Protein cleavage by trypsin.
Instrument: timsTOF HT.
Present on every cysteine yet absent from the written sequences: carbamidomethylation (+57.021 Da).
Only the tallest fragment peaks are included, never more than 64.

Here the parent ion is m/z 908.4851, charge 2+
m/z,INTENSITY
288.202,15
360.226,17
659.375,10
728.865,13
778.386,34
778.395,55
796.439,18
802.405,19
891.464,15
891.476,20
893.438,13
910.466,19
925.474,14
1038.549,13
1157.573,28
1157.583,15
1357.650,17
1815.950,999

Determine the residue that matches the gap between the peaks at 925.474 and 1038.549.
gap=113.075; residue=leucine or isoleucine (L/I); residue mass=113.084

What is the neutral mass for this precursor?
By the relation M = (m/z − 1.00728) × 2, M is 1814.956 Da.

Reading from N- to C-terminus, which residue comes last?
Arginine, written R.

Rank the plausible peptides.
#1 VLFVEAHELPMFDLR, 0.99

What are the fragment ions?
288.20 y2; 360.23 b3; 659.38 b6; 728.87 y12²⁺; 778.40 y6; 796.44 b7; 802.41 y13²⁺; 891.48 y7; 925.47 b8; 1038.55 b9; 1157.57 y9; 1357.65 y11; 1815.95 p

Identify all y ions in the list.
y2, y6, y7, y9, y11, y12 and y13.

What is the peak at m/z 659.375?
m/z 659.375 is assigned as b6, that is, the first 6 residues (VLFVEA), charge 1+.